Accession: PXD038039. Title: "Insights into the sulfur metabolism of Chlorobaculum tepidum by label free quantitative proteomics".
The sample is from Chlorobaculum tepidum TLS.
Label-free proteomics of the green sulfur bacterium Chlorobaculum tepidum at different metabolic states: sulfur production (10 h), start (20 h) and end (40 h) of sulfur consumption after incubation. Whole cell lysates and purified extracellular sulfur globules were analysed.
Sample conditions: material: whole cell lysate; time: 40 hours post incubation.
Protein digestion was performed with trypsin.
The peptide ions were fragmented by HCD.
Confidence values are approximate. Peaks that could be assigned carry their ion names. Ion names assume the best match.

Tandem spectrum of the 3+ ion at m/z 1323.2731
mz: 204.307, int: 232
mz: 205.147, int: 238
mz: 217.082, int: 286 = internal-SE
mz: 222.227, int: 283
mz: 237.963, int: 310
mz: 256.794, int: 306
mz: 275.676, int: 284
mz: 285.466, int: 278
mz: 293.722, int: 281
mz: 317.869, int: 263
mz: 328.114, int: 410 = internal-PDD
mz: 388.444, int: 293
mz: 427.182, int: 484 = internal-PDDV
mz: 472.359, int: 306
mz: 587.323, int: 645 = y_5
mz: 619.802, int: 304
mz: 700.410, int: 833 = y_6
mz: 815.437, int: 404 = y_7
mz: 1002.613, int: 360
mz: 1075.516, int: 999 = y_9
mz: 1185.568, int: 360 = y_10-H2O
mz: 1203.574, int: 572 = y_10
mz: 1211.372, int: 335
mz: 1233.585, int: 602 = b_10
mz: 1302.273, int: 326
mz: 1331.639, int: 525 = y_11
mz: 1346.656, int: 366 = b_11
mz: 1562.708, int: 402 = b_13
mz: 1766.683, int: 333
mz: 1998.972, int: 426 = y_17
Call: ELIAENRYDEISEEMM[+15.9949]PDDVLQQQMEDLGQQVR
Confidence in the match: 0.45
Other possibilities: ELIAENRYDEISEEM[+15.9949]MPDDVLQQQMEDLGQQVR [0.40]
Protein: C4-type zinc ribbon domain-containing protein (CT1375, Q8KCN8)
Taxon: Chlorobaculum tepidum